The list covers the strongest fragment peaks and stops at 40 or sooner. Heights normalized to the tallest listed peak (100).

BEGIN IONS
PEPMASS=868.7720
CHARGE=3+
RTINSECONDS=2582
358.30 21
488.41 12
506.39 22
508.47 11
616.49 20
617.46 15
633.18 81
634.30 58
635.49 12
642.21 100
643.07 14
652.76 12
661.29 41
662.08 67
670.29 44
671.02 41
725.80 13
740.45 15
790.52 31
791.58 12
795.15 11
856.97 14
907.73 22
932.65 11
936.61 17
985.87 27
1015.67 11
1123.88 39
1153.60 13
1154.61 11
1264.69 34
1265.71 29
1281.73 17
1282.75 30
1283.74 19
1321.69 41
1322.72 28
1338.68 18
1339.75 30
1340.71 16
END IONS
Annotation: -
Rank 1: unassigned

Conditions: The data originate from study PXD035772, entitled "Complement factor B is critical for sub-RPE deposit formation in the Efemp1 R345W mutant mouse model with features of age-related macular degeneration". The analysed material came from Mus musculus. Whole eyes minus lens; reduction, alkylation, ethanol-chloroform precipitation, trypsin digestion, TMT11 labelling, pooled, high-pH reversed-phase fractionation into 12 fractions, SPS-MS3 on Orbitrap Fusion Lumos. The sample was digested using trypsin. Tandem mass spectra were obtained on Orbitrap Fusion Lumos by means of CID fragmentation. MS2 resolution: low (0.5 m/z tolerance).